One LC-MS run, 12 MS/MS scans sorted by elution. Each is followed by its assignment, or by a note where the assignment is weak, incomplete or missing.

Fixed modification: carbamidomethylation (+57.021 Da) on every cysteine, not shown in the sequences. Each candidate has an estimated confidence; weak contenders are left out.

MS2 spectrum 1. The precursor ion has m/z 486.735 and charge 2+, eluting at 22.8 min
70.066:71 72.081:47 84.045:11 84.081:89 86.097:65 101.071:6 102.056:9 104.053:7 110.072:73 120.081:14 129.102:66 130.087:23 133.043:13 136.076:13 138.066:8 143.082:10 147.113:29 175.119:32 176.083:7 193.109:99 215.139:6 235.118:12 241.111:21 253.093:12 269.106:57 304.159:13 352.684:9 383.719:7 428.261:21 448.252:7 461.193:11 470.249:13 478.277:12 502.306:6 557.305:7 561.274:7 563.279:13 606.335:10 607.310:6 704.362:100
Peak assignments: nothing assigned
ID: no confident match
Neutral mass: 971.455 Da

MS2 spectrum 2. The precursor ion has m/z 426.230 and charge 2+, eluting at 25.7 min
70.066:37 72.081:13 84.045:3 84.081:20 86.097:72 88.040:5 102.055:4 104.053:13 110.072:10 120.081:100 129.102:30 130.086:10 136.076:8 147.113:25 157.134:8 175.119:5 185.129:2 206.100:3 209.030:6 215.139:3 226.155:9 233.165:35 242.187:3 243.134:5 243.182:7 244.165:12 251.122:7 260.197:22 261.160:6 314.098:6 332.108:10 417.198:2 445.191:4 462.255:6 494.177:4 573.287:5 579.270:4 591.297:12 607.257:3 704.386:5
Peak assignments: [(84.045, "Imm-E-H2O"), (84.081, "Imm-K-NH3"), (86.097, "Imm-L/I"), (88.040, "Imm-D"), (102.055, "Imm-E"), (120.081, "Imm-F"), (129.102, "y1-H2O"), (130.086, "y1-NH3"), (147.113, "y1"), (215.139, "LE-CO internal"), (233.165, "a2"), (242.187, "y2-H2O"), (243.134, "LE internal"), (260.197, "y2"), (261.160, "b2"), (314.098, "ESD-H2O internal"), (332.108, "ESD internal"), (445.191, "LESD internal"), (462.255, "y4"), (573.287, "y5-H2O"), (591.297, "y5"), (704.386, "y6")]
ID: FLESDIK
Posterior probability: 0.90
Lower-ranked matches: n/a
Formula: C39H62N8O13 | Neutral mass: 850.445 Da | Order not fixed by the main ion series: S4-D5

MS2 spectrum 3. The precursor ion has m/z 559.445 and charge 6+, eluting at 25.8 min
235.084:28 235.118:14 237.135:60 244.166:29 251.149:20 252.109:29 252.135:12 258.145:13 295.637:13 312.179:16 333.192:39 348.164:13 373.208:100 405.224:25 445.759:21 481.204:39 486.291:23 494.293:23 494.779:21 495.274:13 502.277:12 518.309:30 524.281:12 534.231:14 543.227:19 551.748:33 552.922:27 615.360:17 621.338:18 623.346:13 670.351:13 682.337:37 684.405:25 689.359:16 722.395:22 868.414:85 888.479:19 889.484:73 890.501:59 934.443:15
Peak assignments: nothing assigned
ID: no peptide assigned
Neutral mass: 3350.626 Da

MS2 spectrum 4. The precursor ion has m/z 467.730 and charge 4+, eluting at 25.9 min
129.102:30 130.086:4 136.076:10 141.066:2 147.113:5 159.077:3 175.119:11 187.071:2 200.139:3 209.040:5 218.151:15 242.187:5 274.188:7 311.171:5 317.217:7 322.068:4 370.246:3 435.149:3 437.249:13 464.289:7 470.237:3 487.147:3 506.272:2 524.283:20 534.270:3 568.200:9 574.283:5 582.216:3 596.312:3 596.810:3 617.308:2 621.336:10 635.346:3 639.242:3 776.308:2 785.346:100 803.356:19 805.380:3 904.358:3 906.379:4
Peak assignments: nothing assigned
ID: unknown
Neutral mass: 1866.891 Da

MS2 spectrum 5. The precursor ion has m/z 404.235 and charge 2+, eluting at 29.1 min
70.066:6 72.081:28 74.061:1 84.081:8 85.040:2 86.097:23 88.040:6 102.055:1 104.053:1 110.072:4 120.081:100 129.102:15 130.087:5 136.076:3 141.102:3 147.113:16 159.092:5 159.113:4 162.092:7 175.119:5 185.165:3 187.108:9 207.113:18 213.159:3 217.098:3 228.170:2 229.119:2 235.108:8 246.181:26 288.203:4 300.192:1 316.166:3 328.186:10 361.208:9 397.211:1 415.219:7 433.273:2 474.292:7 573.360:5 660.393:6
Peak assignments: [(72.081, "Imm-V"), (84.081, "Imm-K-NH3"), (86.097, "Imm-L/I"), (88.040, "Imm-D"), (120.081, "Imm-F"), (129.102, "y1-H2O"), (130.087, "y1-NH3"), (147.113, "y1"), (159.113, "SV-CO internal"), (185.165, "VI-CO internal"), (187.108, "SV internal"), (207.113, "a2"), (213.159, "VI internal"), (217.098, "b2-H2O"), (228.170, "y2-H2O"), (229.119, "ID internal"), (235.108, "b2"), (246.181, "y2"), (300.192, "SVI internal"), (316.166, "b3-H2O"), (328.186, "VID internal"), (361.208, "y3"), (415.219, "SVID internal"), (474.292, "y4"), (573.360, "y5"), (660.393, "y6")]
ID: FSVIDVK
Posterior probability: 0.98
Lower-ranked matches: n/a
Formula: C38H62N8O11 | Neutral mass: 806.455 Da | Order not fixed by the main ion series: none

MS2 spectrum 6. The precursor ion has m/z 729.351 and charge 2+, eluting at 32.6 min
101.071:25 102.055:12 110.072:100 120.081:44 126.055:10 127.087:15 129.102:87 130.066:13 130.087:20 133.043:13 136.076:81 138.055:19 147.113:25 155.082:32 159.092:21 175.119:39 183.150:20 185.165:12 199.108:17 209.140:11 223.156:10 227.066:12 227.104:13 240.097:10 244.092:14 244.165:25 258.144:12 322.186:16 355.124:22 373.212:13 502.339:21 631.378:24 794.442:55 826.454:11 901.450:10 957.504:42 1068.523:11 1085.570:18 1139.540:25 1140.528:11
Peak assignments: [(101.071, "Imm-Q"), (102.055, "a1"), (136.076, "Imm-Y"), (175.119, "y1"), (227.066, "b2-H2O"), (355.124, "b3-H2O"), (502.339, "y4"), (631.378, "y5"), (794.442, "y6"), (957.504, "y7"), (1085.570, "y8")]
ID: EDQQYYETLLR
Posterior probability: 0.99
Lower-ranked matches: n/a
Formula: C64H96N16O23 | Neutral mass: 1456.687 Da | Order not fixed by the main ion series: E1-Q3, T8-L10

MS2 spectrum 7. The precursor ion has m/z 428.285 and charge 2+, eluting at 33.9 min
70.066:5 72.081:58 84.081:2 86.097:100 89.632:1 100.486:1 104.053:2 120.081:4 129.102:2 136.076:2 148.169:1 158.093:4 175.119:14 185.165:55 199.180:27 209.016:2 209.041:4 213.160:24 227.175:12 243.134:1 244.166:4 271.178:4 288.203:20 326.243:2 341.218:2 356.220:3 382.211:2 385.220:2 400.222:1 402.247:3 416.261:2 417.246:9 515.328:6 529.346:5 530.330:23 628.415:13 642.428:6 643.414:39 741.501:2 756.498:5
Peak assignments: [(72.081, "Imm-V"), (86.097, "Imm-L/I"), (158.093, "y1-NH3"), (175.119, "y1"), (185.165, "a2"), (199.180, "LL-CO internal"), (213.160, "b2"), (227.175, "LL internal"), (243.134, "LE internal"), (271.178, "y2-NH3"), (288.203, "y2"), (326.243, "b3"), (356.220, "LEL internal"), (530.330, "y4"), (643.414, "y5")]
ID: LVLELLR
Posterior probability: 0.50
Lower-ranked matches: n/a
Neutral mass: 854.555 Da

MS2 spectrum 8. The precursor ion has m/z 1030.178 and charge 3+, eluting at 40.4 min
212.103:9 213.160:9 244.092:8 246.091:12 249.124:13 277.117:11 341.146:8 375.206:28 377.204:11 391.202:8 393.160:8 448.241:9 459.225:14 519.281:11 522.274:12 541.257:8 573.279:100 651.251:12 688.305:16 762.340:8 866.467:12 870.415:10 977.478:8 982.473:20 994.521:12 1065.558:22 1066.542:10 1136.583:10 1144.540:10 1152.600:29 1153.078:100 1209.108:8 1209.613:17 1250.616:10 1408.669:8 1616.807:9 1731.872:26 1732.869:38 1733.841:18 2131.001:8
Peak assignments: [(213.160, "b2"), (377.204, "y3"), (448.241, "y4"), (519.281, "y5"), (866.467, "y8"), (994.521, "y9"), (1065.558, "y10")]
ID: IVTEMGSSTVSGISPSFSANAAQSFLAATEK
Posterior probability: 0.90
Lower-ranked matches: n/a
Formula: C133H214N34O48S | Protein: Intermediate filament tail domain protein (M513_02789, A0A085MGI8) | Organism: Trichuris suis | Neutral mass: 3087.512 Da | Order not fixed by the main ion series: I1-V2, T3-A21, S24-L26, T29-K31

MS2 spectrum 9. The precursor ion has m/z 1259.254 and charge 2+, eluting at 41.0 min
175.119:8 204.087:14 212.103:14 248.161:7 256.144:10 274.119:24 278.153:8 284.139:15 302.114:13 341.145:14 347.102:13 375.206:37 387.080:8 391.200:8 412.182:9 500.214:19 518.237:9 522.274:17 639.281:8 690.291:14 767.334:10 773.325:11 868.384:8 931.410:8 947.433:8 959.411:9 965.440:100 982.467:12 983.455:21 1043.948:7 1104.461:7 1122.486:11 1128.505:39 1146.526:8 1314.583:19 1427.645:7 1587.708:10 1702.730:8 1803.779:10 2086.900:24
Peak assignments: nothing assigned
ID: unassigned
Neutral mass: 2516.493 Da

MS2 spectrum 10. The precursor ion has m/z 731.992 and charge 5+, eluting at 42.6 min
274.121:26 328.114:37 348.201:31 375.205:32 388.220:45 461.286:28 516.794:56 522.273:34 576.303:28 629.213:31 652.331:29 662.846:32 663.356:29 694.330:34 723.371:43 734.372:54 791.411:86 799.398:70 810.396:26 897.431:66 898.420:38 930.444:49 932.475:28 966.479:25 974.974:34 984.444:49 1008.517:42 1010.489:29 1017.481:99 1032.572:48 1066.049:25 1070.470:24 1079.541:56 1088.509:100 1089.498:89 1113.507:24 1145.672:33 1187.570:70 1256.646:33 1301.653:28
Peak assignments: [(328.114, "PDD internal"), (348.201, "PHL internal"), (461.286, "PHLL internal"), (516.794, "b9²⁺"), (652.331, "y5"), (799.398, "y6"), (930.444, "y7"), (1017.481, "y8"), (1032.572, "b9"), (1088.509, "y9"), (1145.672, "b10"), (1187.570, "y10")]
ID: LKPHLLSQDLPDDWDKGAVKVLVASMFNDYLK
Posterior probability: 0.90
Lower-ranked matches: n/a
Formula: C168H263N41O48S | Protein: Protein disulfide-isomerase (M513_06612, A0A085N2H7) | Organism: Trichuris suis | Neutral mass: 3654.924 Da | Order not fixed by the main ion series: L1-D9, P11-L22, N28-K32

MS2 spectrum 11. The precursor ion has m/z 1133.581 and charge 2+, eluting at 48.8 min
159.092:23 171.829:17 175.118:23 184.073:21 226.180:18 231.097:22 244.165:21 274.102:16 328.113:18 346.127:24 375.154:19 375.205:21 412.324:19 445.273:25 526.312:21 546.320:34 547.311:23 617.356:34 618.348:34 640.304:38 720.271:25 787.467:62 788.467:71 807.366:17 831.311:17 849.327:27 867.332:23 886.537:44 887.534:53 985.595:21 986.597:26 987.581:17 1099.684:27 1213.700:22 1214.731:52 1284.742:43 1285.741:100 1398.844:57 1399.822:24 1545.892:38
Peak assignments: nothing assigned
ID: no reliable match
Neutral mass: 2265.147 Da
A peptide near this m/z would explain some peaks: SGETEDTFIADLVVGLATGQIK/2 at m/z 1132.58, with b3 274.102, b4 375.154, y5 546.320, b7 720.271, y8 787.467, b8 867.332, y9 886.537

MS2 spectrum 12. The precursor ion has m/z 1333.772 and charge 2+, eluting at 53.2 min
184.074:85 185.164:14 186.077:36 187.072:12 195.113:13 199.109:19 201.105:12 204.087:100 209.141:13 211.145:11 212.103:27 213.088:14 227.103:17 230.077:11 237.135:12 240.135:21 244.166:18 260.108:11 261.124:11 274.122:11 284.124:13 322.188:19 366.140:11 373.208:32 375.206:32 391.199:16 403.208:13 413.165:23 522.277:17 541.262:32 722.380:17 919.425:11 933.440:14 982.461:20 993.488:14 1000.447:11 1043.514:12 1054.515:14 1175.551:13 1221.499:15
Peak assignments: nothing assigned
ID: no confident match
Neutral mass: 2665.529 Da

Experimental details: The sample is from Trichuris suis. Proteolytic enzyme: trypsin. Source instrument: Q Exactive.